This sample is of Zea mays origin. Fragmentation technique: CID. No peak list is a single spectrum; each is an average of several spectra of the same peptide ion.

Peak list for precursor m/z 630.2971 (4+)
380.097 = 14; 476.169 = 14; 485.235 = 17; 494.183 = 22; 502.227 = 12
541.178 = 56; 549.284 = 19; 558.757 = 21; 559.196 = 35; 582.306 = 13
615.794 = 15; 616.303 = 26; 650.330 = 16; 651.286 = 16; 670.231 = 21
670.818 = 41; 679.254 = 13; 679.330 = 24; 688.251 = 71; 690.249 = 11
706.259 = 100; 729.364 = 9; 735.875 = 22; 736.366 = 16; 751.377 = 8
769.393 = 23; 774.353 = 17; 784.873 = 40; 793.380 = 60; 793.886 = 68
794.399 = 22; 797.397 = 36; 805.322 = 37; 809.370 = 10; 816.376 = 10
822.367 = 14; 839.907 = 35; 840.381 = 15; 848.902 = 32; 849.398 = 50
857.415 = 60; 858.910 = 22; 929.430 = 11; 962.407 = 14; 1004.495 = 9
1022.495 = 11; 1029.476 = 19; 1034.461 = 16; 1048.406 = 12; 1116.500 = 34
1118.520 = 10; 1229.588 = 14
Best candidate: PDDSGSFVQDLQISTMFTHHQK (99%)
Modifications: none | Calculated mass: 2517.1594 Da | Intensity explained: 69% | Organism: Zea mays
Annotation: 485.235 (internal QDLQ), 541.178 (b6-H2O), 549.284 (y4), 558.757 (y9^2+), 559.196 (b6), 650.330 (y5), 670.818 (y11-NH3^2+), 679.330 (y11^2+), 688.251 (b7-H2O), 706.259 (b7), 735.875 (y12^2+), 736.366 (y12^2+ 13C), 784.873 (y13-NH3^2+), 793.380 (y13^2+), 793.886 (y13^2+ 13C), 794.399 (y13^2+ 13C2), 797.397 (y6), 805.322 (b8), 848.902 (y14-NH3^2+), 849.398 (y14-NH3^2+ 13C), 857.415 (y14^2+), 1029.476 (y8), 1048.406 (b10), 1116.500 (y9), 1229.588 (y10)